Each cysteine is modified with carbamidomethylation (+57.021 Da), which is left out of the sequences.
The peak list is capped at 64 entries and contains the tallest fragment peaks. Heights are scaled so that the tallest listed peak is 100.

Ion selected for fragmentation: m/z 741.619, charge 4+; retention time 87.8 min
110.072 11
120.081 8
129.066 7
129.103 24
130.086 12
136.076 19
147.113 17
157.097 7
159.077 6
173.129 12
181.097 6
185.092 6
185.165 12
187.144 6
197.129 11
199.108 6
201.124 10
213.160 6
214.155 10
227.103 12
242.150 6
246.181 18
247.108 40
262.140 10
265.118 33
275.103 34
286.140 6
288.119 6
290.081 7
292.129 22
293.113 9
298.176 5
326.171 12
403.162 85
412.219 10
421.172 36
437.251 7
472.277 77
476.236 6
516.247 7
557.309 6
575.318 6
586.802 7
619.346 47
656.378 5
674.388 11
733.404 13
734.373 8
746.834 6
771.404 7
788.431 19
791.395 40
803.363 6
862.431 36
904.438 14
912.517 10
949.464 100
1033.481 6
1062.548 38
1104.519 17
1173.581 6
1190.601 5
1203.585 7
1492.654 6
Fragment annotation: 147.113 [y1 +K], 262.140 [y2 +D], 476.236 [y4 +DV], 904.438 [y8], 1033.481 [y9 +E], 1104.519 [y10 +A], 1203.585 [y11 +V], 1492.654 [y13 +CQ[Deamidated]], 746.834 [y13^2], 575.318 [b5], 674.388 [b6 +V], 788.431 [b7 +N], 129.103 [y1-18], 130.086 [y1-17], 557.309 [b5-18], 656.378 [b6-18], 771.404 [b7-17], 120.081 [F immonium]
Putative IDs:
#1 KTFPTVNPSTGEVICQ[Deamidated]VAEGNKEDVDK (weak, 60%)
#2 KTFPTVNPSTGEVICQVAEGNKEDVDK as its M+1 isotope (very weak, 30%)
Protein: Aldehyde dehydrogenase, mitochondrial (Aldh2, P47738) | Position in protein: 54-80 | Protein's organism: Mus musculus | Measured neutral mass: 2962.447 Da

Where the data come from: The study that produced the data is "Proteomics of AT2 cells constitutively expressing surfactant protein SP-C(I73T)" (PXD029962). Species sampled: Mus musculus. Digested with trypsin. These are HCD spectra acquired on Q Exactive HF.